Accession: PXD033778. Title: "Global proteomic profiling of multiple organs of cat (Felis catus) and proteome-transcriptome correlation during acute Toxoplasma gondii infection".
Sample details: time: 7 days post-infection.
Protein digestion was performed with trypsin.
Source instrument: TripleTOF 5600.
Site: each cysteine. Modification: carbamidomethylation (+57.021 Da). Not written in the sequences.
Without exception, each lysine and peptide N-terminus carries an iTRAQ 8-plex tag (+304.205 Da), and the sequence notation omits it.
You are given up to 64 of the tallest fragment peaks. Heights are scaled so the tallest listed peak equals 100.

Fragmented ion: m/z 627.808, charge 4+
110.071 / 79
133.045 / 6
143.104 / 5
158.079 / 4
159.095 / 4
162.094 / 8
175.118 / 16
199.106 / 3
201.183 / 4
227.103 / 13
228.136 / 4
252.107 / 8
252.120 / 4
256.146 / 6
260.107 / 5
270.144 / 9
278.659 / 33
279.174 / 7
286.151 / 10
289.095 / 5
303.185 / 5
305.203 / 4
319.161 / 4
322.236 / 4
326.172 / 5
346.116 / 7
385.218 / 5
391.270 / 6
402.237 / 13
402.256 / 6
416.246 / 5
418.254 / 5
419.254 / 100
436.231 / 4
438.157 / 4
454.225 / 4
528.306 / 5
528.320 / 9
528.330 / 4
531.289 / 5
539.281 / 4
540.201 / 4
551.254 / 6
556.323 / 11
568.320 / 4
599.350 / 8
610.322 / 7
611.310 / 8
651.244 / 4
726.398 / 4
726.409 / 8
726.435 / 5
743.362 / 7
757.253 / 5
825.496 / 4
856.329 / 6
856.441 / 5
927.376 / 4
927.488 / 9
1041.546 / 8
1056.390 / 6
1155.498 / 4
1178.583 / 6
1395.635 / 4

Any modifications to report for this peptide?
No.

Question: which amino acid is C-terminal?
Arginine (R)

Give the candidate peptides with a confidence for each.
1. NHAVVCQGCHNAIDPEVQR: very high

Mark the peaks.
y1	175.118
y3	402.237
y4	531.289
y6	743.362
y7	856.441
y8	927.488
y9	1041.546
y10	1178.583
y12	1395.635
b1	419.254
b2	556.323
b2²⁺	278.659
b4	726.409
b5	825.496
y2-NH3	286.151
y3-NH3	385.218
y5-NH3	611.310
b2-NH3	539.281
b2-NH3²⁺	270.144
b3-NH3	610.322
a2	528.320
a3	599.350
internal PE-CO	199.106
internal PE	227.103
internal HN	252.107
internal VC	260.107
internal CQ	289.095
internal IDP	326.172
internal CQG	346.116
internal HNAI	436.231
internal PEVQ	454.225
imm(H)	110.071

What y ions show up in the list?
y1, y3, y4, y6, y7, y8, y9, y10 and y12.

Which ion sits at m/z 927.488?
The ion observed at m/z 927.488 is y8. It represents the last 8 residues (AIDPEVQR), charge 1+.

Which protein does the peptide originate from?
Testin (TES, A0M8S5), residues 356 to 374.

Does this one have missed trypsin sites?
It has none.